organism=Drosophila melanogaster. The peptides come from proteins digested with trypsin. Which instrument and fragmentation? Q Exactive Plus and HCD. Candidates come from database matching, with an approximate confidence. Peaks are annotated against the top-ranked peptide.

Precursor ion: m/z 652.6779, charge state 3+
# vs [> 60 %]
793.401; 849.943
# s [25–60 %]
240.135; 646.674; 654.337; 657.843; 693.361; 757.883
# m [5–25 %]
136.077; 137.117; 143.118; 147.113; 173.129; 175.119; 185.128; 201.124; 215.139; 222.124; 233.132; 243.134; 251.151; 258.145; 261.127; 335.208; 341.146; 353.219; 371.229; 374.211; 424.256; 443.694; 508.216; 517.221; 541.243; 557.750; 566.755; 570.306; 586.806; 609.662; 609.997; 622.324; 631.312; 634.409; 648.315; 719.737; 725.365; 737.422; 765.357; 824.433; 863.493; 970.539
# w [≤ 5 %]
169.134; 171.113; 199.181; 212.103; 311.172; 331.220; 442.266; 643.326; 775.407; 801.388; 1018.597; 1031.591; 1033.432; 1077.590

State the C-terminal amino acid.
The residue is arginine (R).

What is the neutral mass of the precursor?
(m/z − 1.00728) × 3 = 1955.012 Da.

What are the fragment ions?
175.119: y1; 331.220: y2; 586.806: y10++; 622.324: y11++; 657.843: y12++; 693.361: y13++; 757.883: y14++; 793.401: y15++; 849.943: y16++; 609.662: y17+++; 258.145: b2; 371.229: b3; 442.266: b4; 222.124: y3-NH3++; 240.135: b2-H2O; 353.219: b3-H2O; 424.256: b4-H2O; 646.674: precursor-H2O+++; 185.128: internal LA; 215.139: internal LE-CO; 243.134: internal LE; 609.997: y17+++ 13C

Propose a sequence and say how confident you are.
EKLAEAAAAAEQLEAERR (firm, 99%)